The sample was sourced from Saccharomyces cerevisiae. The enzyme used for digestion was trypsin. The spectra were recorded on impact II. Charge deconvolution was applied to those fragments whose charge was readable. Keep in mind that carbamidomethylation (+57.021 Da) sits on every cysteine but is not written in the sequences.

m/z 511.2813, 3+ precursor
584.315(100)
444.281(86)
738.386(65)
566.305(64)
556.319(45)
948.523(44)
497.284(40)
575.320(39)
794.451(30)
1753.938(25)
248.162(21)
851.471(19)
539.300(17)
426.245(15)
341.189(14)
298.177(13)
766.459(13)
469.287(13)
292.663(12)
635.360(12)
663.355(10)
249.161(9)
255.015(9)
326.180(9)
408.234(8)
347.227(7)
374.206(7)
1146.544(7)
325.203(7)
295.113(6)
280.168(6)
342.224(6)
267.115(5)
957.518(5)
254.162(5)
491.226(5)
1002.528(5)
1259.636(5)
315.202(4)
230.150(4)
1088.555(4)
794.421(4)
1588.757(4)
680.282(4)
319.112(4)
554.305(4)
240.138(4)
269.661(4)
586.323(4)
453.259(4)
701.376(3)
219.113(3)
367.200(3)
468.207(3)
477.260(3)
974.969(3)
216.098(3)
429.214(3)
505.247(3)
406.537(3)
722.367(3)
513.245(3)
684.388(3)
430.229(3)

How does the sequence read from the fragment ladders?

Precursor m/z 511.2813 at 3+ works out to 1530.822 Da neutral mass.

Series: y; read from: C-terminus; start: water plus a proton (19.018):
y2 248.162: +229.144 = perhaps K + T (order unknown)
y3 347.227: +99.065 = V
y4 444.281: +97.054 = P
y5 575.320: +131.039 = M
y6 738.386: +163.066 = Y
y7 851.471: +113.085 = L/I
y8 948.523: +97.052 = P
From the final y ion to the full peptide (MH+): 583.31 = residues not identified by this step

b series read N-terminus first; origin at a proton (1.007):
b2 254.162: +253.155 = perhaps P + R (order unknown)
b3 325.203: +71.041 = A
b4 426.245: +101.042 = T
b5 497.284: +71.039 = A
b6 584.315: +87.031 = S
b8 794.451: +210.136 = perhaps L/I + P (order unknown)
b9 957.518: +163.067 = Y
b10 1088.555: +131.037 = M

Combined: <gap 253.155>ATASPLYMPV<gap 229.144>. These steps give only the mass of each gap. I and L are not distinguished.

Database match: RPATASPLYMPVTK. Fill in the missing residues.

RP weighs 253.154, for the gap of 253.155.
TK weighs 229.143, for the gap of 229.144.
The whole peptide comes to 1530.823 Da, against 1530.822 measured.

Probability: 99%
What each peak is: [(230.150, "y(2)-H2O"), (240.138, "b(5)-H2O++"), (248.162, "y(2)"), (254.162, "b(2)"), (267.115, "internal-YM-CO"), (292.663, "b(6)++"), (295.113, "internal-YM"), (298.177, "internal-SPL"), (325.203, "b(3)"), (341.189, "b(7)++"), (347.227, "y(3)"), (374.206, "internal-PLY"), (408.234, "b(4)-H2O"), (426.245, "b(4)"), (429.214, "internal-MPVT"), (444.281, "y(4)"), (469.287, "a(5)"), (497.284, "b(5)"), (505.247, "internal-PLYM"), (556.319, "a(6)"), (566.305, "b(6)-H2O"), (575.320, "y(5)"), (584.315, "b(6)"), (663.355, "b(7)-H2O"), (738.386, "y(6)"), (766.459, "a(8)"), (794.451, "b(8)"), (851.471, "y(7)"), (948.523, "y(8)"), (957.518, "b(9)"), (1088.555, "b(10)")]